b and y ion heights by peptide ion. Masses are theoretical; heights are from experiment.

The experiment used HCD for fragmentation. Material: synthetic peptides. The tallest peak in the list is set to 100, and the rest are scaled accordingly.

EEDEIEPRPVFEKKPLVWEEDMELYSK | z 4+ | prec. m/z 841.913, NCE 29
147.113;32.62 "y1"
199.108;5.16 "y3 2+"
234.145;61.57 "y2"
259.092;28.54 "b2"
374.119;13.15 "b3"
397.208;55.37 "y3"
503.162;11.85 "b4"
510.292;35.96 "y4"
639.335;28.30 "y5"
665.287;4.91 "y10 2+"
770.375;38.94 "y6"
771.363;9.14 "y12 2+"
784.402;7.40 "b19 3+"
819.890;31.10 "y13 2+"
841.770;32.59 "y20 3+"
874.121;100.00 "y21 3+"
883.937;8.04 "y14 2+"
885.402;31.08 "y7"
917.135;43.31 "y22 3+"
947.985;6.94 "y15 2+"
954.830;33.62 "y23 3+"
997.844;12.29 "y24 3+"
1014.445;53.56 "y8"
1036.186;32.52 "y25 3+"
1111.578;15.54 "b18 2+"
1143.487;46.48 "y9"
1329.567;47.12 "y10"
1428.635;19.74 "y11"
1541.719;7.27 "y12"
1638.772;30.91 "y13"

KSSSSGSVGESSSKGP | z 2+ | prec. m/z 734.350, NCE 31
173.092;55.80 "y2"
216.134;59.85 "b2"
301.187;29.43 "y3"
562.283;20.55 "y6"
621.284;30.44 "b7"
676.818;100.00 "b15 2+"
720.352;36.82 "b8"
748.347;40.80 "y8"
906.416;38.84 "b10"
993.448;18.84 "b11"
1080.480;24.76 "b12"
1167.512;65.99 "b13"
1295.607;34.48 "b14"

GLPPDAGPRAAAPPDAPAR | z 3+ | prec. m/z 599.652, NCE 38
171.113;3.27 "b2"
175.119;10.93 "y1"
268.166;1.08 "b3"
313.666;4.57 "y6 2+"
343.209;4.74 "y3"
362.193;21.13 "y7 2+"
414.246;76.42 "y4"
529.273;5.01 "y5"
595.325;5.68 "y12 2+"
623.836;5.30 "y13 2+"
626.326;21.84 "y6"
659.355;70.02 "y14 2+"
716.868;21.91 "y15 2+"
723.378;15.66 "y7"
765.395;100.00 "y16 2+"
776.399;0.68 "b17 2+"
794.416;4.38 "y8"
813.921;29.69 "y17 2+"
865.453;3.29 "y9"
936.490;5.21 "y10"
1074.569;0.60 "b12"

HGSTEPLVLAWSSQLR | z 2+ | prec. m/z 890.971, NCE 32
175.119;11.07 "y1"
195.088;72.71 "b2"
282.120;18.74 "b3"
288.203;2.79 "y2"
383.167;8.49 "b4"
411.211;1.48 "b8 2+"
416.262;1.48 "y3"
503.294;4.20 "y4"
512.210;46.78 "b5"
590.326;9.27 "y5"
722.347;7.78 "b7"
776.405;16.71 "y6"
821.415;12.56 "b8"
847.442;24.44 "y7"
934.499;6.43 "b9"
960.526;36.57 "y8"
1005.536;5.46 "b10"
1059.595;14.76 "y9"
1172.679;8.23 "y10"
1191.616;1.60 "b11"
1269.731;100.00 "y11"
1398.774;12.01 "y12"
1499.822;13.10 "y13"
1586.854;25.32 "y14"
1643.875;20.83 "y15"

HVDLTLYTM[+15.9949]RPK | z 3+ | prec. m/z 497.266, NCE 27
147.113;2.20 "y1"
237.135;30.83 "b2"
244.166;9.39 "y2"
274.155;2.74 "y4 2+"
283.650;6.68 "b5 2+"
324.679;24.45 "y5 2+"
340.192;3.08 "b6 2+"
352.162;10.14 "b3"
400.267;9.78 "y3"
406.210;55.42 "y6 2+"
421.724;3.26 "b7 2+"
462.752;15.43 "y7 2+"
465.246;28.20 "b4"
472.248;7.66 "b8 2+"
513.276;7.34 "y8 2+"
547.302;33.18 "y4"
566.293;75.83 "b5"
569.818;8.15 "y9 2+"
623.816;9.84 "b10 2+"
627.332;45.48 "y10 2+"
648.350;100.00 "y5"
672.342;1.52 "b11 2+"
676.866;35.38 "y11 2+"
679.377;84.18 "b6"
811.413;57.62 "y6"
842.441;11.62 "b7"
924.497;7.69 "y7"
1025.545;2.34 "y8"

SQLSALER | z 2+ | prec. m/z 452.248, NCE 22
175.119;2.57 "y1"
216.098;82.03 "b2"
288.161;0.27 "y5 2+"
304.162;2.71 "y2"
329.182;16.25 "b3"
344.703;1.26 "y6 2+"
408.732;3.43 "y7 2+"
416.214;2.38 "b4"
417.246;6.06 "y3"
487.251;0.68 "b5"
488.283;12.34 "y4"
575.315;58.30 "y5"
600.335;0.40 "b6"
688.399;100.00 "y6"
729.378;0.36 "b7"

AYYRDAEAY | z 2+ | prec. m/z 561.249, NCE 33
182.081;71.68 "y1"
235.108;6.06 "b2"
253.118;19.40 "y2"
370.672;0.57 "b6 2+"
435.193;2.28 "b7 2+"
554.272;3.20 "b4"
669.299;9.56 "b5"
724.326;7.36 "y6"
740.336;13.21 "b6"
869.379;100.00 "b7"
887.389;31.37 "y7"
940.416;37.87 "b8"
1050.453;3.55 "y8"

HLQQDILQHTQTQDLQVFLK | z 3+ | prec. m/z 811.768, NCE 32
147.113;31.52 "y1"
251.150;100.00 "b2"
260.197;32.45 "y2"
311.651;2.87 "b5 2+"
368.193;2.39 "b6 2+"
379.209;11.05 "b3"
407.265;38.16 "y3"
424.735;2.18 "b7 2+"
488.764;0.41 "b8 2+"
506.334;15.14 "y4"
507.267;5.54 "b4"
557.294;11.89 "b9 2+"
607.817;9.43 "b10 2+"
622.294;22.08 "b5"
634.392;5.90 "y5"
660.862;0.41 "y11 2+"
671.847;7.94 "b11 2+"
722.371;6.34 "b12 2+"
729.391;7.62 "y12 2+"
735.378;19.95 "b6"
747.476;9.39 "y6"
786.400;5.32 "b13 2+"
843.913;35.67 "b14 2+"
848.462;14.00 "b7"
849.962;1.92 "y14 2+"
862.503;5.16 "y7"
900.455;17.52 "b15 2+"
906.504;2.38 "y15 2+"
964.018;1.47 "y16 2+"
964.485;24.48 "b16 2+"
976.521;18.65 "b8"
990.562;3.48 "y8"
1014.019;6.54 "b17 2+"
1028.047;1.52 "y17 2+"
1087.553;2.04 "b18 2+"
1091.609;9.38 "y9"
1092.076;3.46 "y18 2+"
1113.580;3.25 "b9"
1148.618;2.89 "y19 2+"
1214.628;1.30 "b10"
1219.668;5.77 "y10"
1320.716;10.86 "y11"
1342.686;1.14 "b11"
1443.734;0.47 "b12"
1457.775;5.45 "y12"
1585.833;1.27 "y13"
1698.917;0.94 "y14"
1799.903;0.49 "b15"

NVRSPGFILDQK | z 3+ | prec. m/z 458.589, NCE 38
147.113;25.27 "y1"
185.614;1.52 "b3 2+"
214.119;7.24 "b2"
252.145;2.38 "y4 2+"
275.171;67.14 "y2"
277.656;0.55 "b5 2+"
306.167;4.33 "b6 2+"
308.687;2.01 "y5 2+"
370.220;24.55 "b3"
379.701;2.25 "b7 2+"
382.221;1.51 "y6 2+"
390.198;58.25 "y3"
457.252;19.45 "b4"
459.258;1.38 "y8 2+"
503.282;93.12 "y4"
550.298;0.69 "b10 2+"
554.305;1.15 "b5"
580.825;3.71 "y10 2+"
611.326;100.00 "b6"
616.366;31.23 "y5"
758.394;72.90 "b7"
763.435;3.80 "y6"
820.456;2.39 "y7"
871.478;6.30 "b8"
917.509;0.59 "y8"

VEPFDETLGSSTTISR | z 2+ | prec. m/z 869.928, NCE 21
175.119;0.54 "y1"
229.118;3.57 "b2"
262.151;2.93 "y2"
326.171;0.26 "b3"
375.235;0.58 "y3"
473.239;0.69 "b4"
476.283;0.92 "y4"
577.330;1.28 "y5"
588.266;0.67 "b5"
664.362;2.81 "y6"
717.309;2.29 "b6"
751.394;3.77 "y7"
755.873;100.00 "y14 2+"
808.416;14.49 "y8"
818.357;1.93 "b7"
820.394;2.39 "y15 2+"
921.500;4.07 "y9"
931.441;4.94 "b8"
988.462;1.62 "b9"
1022.548;3.70 "y10"
1075.494;1.22 "b10"
1151.590;2.25 "y11"
1162.526;0.23 "b11"
1266.617;2.29 "y12"
1477.706;0.46 "b14"
1510.738;3.23 "y14"

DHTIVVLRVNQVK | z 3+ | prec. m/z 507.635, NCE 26
147.113;16.28 "y1"
246.181;2.95 "y2"
253.093;62.11 "b2"
354.141;9.27 "b3"
374.240;0.53 "y3"
428.772;1.11 "y7 2+"
467.225;2.91 "b4"
467.777;1.43 "b8 2+"
478.306;3.42 "y8 2+"
517.311;1.18 "b9 2+"
527.840;15.66 "y9 2+"
566.293;2.97 "b5"
574.333;4.87 "b10 2+"
584.382;26.51 "y10 2+"
587.351;1.87 "y5"
634.906;100.00 "y11 2+"
638.362;16.36 "b11 2+"
665.362;1.73 "b6"
687.896;5.24 "b12 2+"
856.536;0.95 "y7"
955.605;0.91 "y8"
1054.673;1.23 "y9"

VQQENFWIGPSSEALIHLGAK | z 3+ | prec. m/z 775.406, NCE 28
147.113;5.92 "y1"
228.134;65.72 "b2"
275.171;11.57 "y3"
319.703;2.47 "y6 2+"
356.193;11.83 "b3"
388.255;8.49 "y4"
485.235;7.73 "b4"
519.801;3.02 "y10 2+"
525.314;24.13 "y5"
599.278;3.82 "b5"
611.843;44.31 "y12 2+"
638.398;16.78 "y6"
640.354;100.00 "y13 2+"
696.896;29.69 "y14 2+"
746.347;17.88 "b6"
751.482;12.28 "y7"
789.936;29.49 "y15 2+"
822.520;16.47 "y8"
863.470;11.08 "y16 2+"
920.491;21.11 "y17 2+"
932.426;21.17 "b7"
951.562;8.47 "y9"
985.013;18.37 "y18 2+"
1038.594;12.11 "y10"
1045.510;9.64 "b8"
1049.042;50.24 "y19 2+"
1102.532;4.70 "b9"
1125.626;8.31 "y11"
1222.679;22.24 "y12"
1279.700;60.50 "y13"
1392.785;12.21 "y14"